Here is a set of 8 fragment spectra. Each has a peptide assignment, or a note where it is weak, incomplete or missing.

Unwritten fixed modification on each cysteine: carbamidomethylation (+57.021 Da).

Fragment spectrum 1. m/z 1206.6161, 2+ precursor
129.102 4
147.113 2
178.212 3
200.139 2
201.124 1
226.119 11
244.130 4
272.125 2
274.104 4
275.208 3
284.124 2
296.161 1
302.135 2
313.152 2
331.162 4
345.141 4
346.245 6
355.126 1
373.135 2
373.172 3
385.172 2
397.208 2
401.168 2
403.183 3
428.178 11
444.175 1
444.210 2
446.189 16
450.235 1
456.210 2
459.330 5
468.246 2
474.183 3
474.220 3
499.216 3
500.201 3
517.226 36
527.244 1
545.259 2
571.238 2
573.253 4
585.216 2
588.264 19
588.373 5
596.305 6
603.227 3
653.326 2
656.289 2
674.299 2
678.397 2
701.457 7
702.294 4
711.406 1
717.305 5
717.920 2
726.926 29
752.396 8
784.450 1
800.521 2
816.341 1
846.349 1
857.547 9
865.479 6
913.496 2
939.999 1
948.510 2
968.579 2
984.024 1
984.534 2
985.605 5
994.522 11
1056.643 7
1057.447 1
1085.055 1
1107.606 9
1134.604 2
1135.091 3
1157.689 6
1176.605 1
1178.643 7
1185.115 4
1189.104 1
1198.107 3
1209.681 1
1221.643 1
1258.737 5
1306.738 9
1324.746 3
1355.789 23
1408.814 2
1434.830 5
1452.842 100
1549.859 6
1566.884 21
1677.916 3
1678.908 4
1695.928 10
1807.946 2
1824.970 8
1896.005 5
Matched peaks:
y1 +K 147.113
y2 +K 275.208
y3 +A 346.245
y4 +I 459.330
y5 +E 588.373
y6 +L 701.457
y7 +V 800.521
y8 +G 857.547
y9 +Q 985.605
y10 +A 1056.643
y11 +T 1157.689
y12 +T 1258.737
y13 +P 1355.789
y13^2 678.397
y14 +P 1452.842
y14^2 726.926
y15 +N 1566.884
y16 +E 1695.928
y17 +E 1824.970
y18 +A 1896.005
y18^2 948.510
y19^2 +A 984.024
y21^2 +SD 1085.055
y1-H2O 129.102
y9-NH3 968.579
y14-H2O 1434.830
y14-H2O^2 717.920
y15-NH3 1549.859
y16-H2O 1677.916
y16-NH3 1678.908
y17-NH3 1807.946
y18-NH3^2 939.999
int(AK) 200.139
int(AAE) 272.125
int(SDA) 274.104
int(VSD-H2O) 284.124
int(PPT) 296.161
int(VSD) 302.135
int(SDAA) 345.141
int(EEN-H2O) 355.126
int(EEN) 373.135
int(VSDA) 373.172
int(PPTT) 397.208
int(AAEE) 401.168
int(AEEN) 444.175
int(PPTTA) 468.246
int(PPTTAQ) 596.305
y19^2 iso1 984.534
Peptide: [Acetyl]-TVSDAAEENPPTTAQGVLEIAKK isolated at M+1
Confidence in the match: almost certain
Runners-up: nothing close
Modifications: acetylation on the N-terminus

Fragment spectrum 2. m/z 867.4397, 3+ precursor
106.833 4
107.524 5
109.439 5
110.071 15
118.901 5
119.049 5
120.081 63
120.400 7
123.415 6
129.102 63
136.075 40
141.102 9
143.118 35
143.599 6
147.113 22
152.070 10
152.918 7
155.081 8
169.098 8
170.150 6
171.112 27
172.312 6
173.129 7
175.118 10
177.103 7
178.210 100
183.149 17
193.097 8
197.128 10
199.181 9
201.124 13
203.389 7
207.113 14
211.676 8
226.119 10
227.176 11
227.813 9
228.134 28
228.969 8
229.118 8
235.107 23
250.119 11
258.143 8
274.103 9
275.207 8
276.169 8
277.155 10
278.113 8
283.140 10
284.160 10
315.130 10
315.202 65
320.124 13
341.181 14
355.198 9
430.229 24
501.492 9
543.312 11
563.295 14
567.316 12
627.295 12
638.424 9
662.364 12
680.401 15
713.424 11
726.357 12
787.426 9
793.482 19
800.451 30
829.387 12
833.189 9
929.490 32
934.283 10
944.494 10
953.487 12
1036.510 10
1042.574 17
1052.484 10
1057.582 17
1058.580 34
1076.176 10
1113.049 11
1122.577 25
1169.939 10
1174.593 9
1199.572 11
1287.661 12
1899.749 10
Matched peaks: no ion series assigned
Peptide: no confident match

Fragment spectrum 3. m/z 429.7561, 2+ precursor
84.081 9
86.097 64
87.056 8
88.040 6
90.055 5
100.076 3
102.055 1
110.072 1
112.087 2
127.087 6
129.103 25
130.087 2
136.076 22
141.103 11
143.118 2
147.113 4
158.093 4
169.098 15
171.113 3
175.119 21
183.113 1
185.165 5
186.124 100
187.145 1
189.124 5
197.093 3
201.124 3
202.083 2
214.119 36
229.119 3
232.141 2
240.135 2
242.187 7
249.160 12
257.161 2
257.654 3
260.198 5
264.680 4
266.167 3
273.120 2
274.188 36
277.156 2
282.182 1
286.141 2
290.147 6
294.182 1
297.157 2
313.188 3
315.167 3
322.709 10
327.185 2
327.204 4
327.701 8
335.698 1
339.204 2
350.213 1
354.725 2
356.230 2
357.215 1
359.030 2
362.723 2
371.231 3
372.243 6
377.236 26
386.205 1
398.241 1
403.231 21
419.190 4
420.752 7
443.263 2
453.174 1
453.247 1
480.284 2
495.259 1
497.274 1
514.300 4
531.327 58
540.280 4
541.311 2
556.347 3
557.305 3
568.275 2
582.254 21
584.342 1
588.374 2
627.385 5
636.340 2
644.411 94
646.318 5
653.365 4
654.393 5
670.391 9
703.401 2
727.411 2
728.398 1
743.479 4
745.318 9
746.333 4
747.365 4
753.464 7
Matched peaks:
y1 +R 175.119
y2 +V 274.188
y3 +E 403.231
y4 +K 531.327
y4^2 266.167
y5 +I 644.411
y5^2 322.709
y6 +V 743.479
y6^2 372.243
b2 +NV 214.119
b3 +I 327.204
b5 +KE 584.342
y1-NH3 158.093
y2-NH3 257.161
y3-NH3 386.205
y4-NH3 514.300
y4-NH3^2 257.654
y5-NH3 627.385
b2-NH3 197.093
a1 87.056
a2 186.124
a5 556.347
prec-NH3^2 420.752
int(EV-CO) 201.124
int(EV) 229.119
int(IK) 242.187
int(KEV-H2O) 339.204
int(KEV) 357.215
int(IKE) 371.231
K-NH3 immonium 84.081
L/I immonium 86.097
E immonium 102.055
R-NH3 immonium 112.087
Peptide: NVIKEVR isolated at M+1
Confidence in the match: more likely than not
Runners-up: N[Deamidated]VIKEVR [less likely]

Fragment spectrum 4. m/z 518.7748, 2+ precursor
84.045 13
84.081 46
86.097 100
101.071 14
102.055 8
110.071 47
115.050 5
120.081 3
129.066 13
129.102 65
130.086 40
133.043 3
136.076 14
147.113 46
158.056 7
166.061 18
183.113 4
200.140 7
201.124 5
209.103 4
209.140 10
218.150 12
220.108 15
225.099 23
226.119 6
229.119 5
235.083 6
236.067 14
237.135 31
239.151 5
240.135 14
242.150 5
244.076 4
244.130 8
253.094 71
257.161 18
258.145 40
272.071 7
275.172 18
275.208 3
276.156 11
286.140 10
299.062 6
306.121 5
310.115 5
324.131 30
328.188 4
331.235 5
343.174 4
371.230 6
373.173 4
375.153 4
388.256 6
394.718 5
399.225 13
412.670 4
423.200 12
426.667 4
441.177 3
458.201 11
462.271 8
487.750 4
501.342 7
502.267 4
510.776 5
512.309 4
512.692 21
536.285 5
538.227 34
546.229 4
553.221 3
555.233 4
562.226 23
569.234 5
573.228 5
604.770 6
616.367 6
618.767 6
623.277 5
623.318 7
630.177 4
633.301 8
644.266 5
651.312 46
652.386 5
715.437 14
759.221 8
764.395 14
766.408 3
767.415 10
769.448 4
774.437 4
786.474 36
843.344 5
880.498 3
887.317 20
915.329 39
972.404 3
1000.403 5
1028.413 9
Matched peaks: no ion series assigned
Peptide: unidentified

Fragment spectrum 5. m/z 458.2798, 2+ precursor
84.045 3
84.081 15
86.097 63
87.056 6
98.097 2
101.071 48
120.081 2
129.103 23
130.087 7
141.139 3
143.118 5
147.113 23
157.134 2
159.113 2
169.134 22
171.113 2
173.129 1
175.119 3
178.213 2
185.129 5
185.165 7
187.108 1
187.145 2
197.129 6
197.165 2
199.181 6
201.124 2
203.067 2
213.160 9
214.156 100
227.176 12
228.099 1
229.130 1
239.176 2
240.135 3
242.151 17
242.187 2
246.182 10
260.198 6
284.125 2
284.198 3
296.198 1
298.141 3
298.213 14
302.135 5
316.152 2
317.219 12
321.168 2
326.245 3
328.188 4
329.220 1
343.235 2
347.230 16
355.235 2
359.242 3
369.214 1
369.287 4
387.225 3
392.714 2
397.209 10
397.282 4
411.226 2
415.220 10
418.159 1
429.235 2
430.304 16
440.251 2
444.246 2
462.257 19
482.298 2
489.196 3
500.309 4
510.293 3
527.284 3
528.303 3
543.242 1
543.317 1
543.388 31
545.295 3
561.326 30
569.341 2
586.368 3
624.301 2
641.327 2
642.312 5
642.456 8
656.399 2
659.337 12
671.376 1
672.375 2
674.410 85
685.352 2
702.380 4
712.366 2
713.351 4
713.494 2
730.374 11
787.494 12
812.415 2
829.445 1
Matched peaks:
y1 +K 147.113
y2 +I 260.198
y4 +SN[Deamidated] 462.257
y5 +V 561.326
y6 +I 674.410
b2 +LQ 242.151
b3 +I 355.235
y1-H2O 129.103
y1-NH3 130.087
y2-H2O 242.187
y4-H2O 444.246
y5-H2O 543.317
y6-H2O 656.399
a2 214.156
int(VS-CO) 159.113
int(IV-CO) 185.165
int(VS) 187.108
int(SN[Deamidated]) 203.067
int(IV) 213.160
int(VSN[Deamidated]-H2O) 284.125
int(SN[Deamidated]I-H2O) 298.141
int(VSN[Deamidated]) 302.135
int(SN[Deamidated]I) 316.152
int(IVSN[Deamidated]) 415.220
Q-NH3 immonium 84.045
K-NH3 immonium 84.081
L/I immonium 86.097
Q immonium 101.071
Peptide: LQIVSN[Deamidated]IK
Confidence in the match: highly likely
Runners-up: nothing close
Modifications: deamidation on N6

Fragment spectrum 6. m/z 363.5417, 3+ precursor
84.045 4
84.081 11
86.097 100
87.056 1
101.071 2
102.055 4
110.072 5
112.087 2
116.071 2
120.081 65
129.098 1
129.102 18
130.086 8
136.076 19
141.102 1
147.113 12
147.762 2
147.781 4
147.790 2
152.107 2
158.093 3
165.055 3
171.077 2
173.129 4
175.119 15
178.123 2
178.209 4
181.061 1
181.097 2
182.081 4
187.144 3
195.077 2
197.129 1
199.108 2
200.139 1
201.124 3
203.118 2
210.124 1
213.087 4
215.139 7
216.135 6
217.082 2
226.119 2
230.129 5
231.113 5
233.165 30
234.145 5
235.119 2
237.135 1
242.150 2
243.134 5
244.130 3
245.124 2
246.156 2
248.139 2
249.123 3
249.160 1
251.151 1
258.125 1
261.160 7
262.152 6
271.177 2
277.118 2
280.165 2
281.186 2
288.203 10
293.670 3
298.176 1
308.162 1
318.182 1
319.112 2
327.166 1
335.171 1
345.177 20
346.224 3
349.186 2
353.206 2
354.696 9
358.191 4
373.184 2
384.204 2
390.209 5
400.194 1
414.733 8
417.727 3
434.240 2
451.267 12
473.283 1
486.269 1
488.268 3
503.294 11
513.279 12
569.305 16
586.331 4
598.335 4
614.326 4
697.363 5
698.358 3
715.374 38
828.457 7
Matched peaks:
y1 +R 175.119
y2 +L 288.203
y4 +TN 503.294
y6 +N[Deamidated]P 715.374
y6^2 358.191
y7 +I 828.457
y7^2 414.733
b2 +FL 261.160
y1-NH3 158.093
y2-NH3 271.177
y4-NH3 486.269
y6-H2O 697.363
y6-H2O^2 349.186
a2 233.165
int(PT-H2O) 181.097
int(PT) 199.108
int(N[Deamidated]P) 213.087
L/I immonium 86.097
N immonium 87.056
R-NH3 immonium 112.087
F immonium 120.081
y6-H2O iso1 698.358
Peptide: FLIN[Deamidated]PTNLR
Confidence in the match: highly likely
Runners-up: nothing close
Modifications: deamidation on N4

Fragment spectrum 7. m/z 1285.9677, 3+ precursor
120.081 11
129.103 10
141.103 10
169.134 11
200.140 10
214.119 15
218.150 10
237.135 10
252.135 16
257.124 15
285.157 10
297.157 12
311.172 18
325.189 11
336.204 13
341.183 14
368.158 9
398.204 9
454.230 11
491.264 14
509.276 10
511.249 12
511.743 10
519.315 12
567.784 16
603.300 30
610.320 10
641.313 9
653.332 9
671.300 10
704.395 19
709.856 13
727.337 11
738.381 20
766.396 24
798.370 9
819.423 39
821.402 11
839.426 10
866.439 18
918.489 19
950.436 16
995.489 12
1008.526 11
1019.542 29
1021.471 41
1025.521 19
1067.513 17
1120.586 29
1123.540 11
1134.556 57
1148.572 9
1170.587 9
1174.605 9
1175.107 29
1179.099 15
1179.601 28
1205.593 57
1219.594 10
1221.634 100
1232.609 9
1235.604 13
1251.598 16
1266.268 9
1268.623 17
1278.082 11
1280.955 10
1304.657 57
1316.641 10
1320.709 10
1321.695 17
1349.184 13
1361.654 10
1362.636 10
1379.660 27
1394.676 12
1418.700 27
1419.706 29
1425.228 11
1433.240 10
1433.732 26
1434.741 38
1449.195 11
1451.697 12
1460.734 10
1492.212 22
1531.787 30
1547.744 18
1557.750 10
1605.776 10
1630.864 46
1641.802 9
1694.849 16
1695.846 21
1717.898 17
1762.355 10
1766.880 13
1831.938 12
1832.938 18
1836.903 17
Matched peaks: no ion series assigned
Peptide: not identified

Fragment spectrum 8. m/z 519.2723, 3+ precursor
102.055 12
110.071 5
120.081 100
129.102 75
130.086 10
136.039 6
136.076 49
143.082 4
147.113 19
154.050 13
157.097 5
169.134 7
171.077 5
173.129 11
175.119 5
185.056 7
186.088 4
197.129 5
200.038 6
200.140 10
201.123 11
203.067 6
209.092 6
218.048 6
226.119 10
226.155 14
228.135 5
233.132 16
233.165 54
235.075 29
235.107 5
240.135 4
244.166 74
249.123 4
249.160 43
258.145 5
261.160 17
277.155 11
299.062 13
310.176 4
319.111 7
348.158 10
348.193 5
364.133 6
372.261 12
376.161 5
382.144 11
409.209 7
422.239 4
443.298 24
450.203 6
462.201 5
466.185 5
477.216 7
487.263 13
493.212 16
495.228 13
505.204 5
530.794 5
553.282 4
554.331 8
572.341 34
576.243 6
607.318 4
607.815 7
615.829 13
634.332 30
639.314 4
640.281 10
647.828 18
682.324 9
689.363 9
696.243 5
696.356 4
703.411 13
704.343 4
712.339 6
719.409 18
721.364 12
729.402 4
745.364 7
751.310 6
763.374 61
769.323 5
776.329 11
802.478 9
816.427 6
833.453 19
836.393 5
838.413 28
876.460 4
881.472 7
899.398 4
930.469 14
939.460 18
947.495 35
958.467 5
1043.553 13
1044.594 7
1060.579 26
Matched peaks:
y1 +K 147.113
y2 +P 244.166
y3 +K 372.261
y4 +A 443.298
y5 +E 572.341
y6 +F 719.409
y7 +N 833.453
y8 +N 947.495
y9 +I 1060.579
y9^2 530.794
y11^2 +SM[Oxidation] 647.828
y12^2 +F 721.364
b2 +IF 261.160
b3 +S 348.193
b4 +M[Oxidation] 495.228
b7 +INN 836.393
y1-H2O 129.102
y1-NH3 130.086
y2-H2O 226.155
y5-H2O 554.331
y7-NH3 816.427
y8-NH3 930.469
y9-NH3 1043.553
y11-CH4SO^2 615.829
y11-NH3^2 639.314
y12-CH4SO^2 689.363
b4-H2O 477.216
b6-H2O 704.343
a2 233.165
int(AK) 200.140
int(IN) 228.135
int(SM[Oxidation]) 235.075
int(FS) 235.107
int(SM[Oxidation]I) 348.158
int(FSM[Oxidation]-H2O) 364.133
int(NNF) 376.161
int(FSM[Oxidation]) 382.144
int(SM[Oxidation]IN) 462.201
int(NNFE) 505.204
E immonium 102.055
F immonium 120.081
Peptide: IFSM[Oxidation]INNFEAKPK isolated at M+1
Confidence in the match: almost certain
Runners-up: nothing close
Modifications: oxidation on M4

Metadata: The specimen is from Borreliella burgdorferi. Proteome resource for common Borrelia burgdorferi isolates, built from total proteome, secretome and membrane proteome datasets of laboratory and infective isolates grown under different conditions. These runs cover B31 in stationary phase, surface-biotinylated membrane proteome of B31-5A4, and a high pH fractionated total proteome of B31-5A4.